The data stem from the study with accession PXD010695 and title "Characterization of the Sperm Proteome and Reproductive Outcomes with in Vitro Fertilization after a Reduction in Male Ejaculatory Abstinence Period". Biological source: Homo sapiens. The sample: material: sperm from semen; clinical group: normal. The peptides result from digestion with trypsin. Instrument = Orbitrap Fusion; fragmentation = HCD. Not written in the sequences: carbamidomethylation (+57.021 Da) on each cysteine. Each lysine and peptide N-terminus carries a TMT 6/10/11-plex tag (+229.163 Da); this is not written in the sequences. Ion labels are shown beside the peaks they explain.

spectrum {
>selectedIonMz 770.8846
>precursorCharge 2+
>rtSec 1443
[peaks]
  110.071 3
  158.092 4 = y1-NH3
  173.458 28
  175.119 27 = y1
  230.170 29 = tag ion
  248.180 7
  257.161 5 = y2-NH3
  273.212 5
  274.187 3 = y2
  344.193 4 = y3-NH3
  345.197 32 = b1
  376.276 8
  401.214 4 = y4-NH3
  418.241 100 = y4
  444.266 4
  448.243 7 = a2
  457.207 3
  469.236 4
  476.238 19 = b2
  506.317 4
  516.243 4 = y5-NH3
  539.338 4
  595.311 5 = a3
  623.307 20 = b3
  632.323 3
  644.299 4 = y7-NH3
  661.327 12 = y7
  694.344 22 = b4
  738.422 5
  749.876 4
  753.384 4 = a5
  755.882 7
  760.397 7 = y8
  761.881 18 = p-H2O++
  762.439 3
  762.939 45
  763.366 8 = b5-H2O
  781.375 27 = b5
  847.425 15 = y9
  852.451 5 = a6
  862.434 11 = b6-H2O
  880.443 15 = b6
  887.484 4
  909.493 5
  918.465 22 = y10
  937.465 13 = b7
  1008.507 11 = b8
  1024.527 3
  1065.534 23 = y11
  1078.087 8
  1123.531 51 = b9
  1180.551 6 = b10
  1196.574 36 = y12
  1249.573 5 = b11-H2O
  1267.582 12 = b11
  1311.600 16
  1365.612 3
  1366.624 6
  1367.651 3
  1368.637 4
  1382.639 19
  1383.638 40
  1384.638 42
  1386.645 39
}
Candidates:
#1 DMFASVGADGSVR: 99%
Modifications: only the fixed ones; Precursor mass error: -0.5 ppm; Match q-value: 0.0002; Neutral mass: 1539.755 Da